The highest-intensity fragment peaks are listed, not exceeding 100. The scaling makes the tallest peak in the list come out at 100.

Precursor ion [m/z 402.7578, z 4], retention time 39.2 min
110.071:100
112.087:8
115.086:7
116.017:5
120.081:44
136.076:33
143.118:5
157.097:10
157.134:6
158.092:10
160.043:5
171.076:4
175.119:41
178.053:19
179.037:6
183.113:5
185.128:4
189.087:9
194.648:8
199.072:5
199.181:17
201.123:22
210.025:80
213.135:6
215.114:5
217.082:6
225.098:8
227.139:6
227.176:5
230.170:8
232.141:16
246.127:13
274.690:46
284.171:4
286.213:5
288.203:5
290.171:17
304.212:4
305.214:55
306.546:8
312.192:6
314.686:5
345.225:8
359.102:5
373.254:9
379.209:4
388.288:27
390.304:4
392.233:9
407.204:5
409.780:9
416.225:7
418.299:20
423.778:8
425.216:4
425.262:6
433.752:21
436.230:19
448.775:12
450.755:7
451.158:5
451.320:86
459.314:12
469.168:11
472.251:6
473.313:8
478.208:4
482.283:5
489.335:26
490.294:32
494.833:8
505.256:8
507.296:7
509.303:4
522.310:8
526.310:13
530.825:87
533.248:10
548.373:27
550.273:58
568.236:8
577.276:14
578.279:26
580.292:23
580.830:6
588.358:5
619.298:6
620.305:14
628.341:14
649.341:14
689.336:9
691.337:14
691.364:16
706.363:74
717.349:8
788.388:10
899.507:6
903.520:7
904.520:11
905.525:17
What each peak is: y1 = 451.320, y2 = 548.373, y2(2+) = 274.690, y8(2+) = 588.358, b4(2+) = 373.254, b5(2+) = 423.778, b6(2+) = 473.313, b7(2+) = 530.825, b7-NH3(2+) = 522.310, imm(R-NH3) = 112.087, tag ion = 305.214
Peptide: K[TMTpro]GVRTVDPK[TMTpro] (prob. 0.75); else [TMTpro]-KGVRTVDPK[TMTpro] (prob. 0.05)
Positional isomers that this scan does not fully resolve.
Neutral mass: 1607.002 Da

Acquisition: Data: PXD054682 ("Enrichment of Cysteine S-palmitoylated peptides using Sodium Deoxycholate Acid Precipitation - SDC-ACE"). Species in the dataset: Acyrthosiphon pisum and Mus musculus. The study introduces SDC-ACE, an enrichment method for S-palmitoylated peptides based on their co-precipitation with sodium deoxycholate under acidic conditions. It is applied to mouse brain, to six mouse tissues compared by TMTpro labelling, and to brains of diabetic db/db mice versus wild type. Experimental condition: material: tissue membrane protein fraction (pooled TMT mix of six tissues); tmt channels: kidney, heart, brain, liver, brown adipose tissue, white adipose tissue (2 replicates each), tissue mixture; extract: SDC-ACE enriched de-palmitoylated peptides; method: TMTpro labelling, high pH RP fractionation, Orbitrap Exploris 480, HCD; fraction: high pH fraction 05. Enzyme used for proteolysis: trypsin. The fragmentation method was HCD.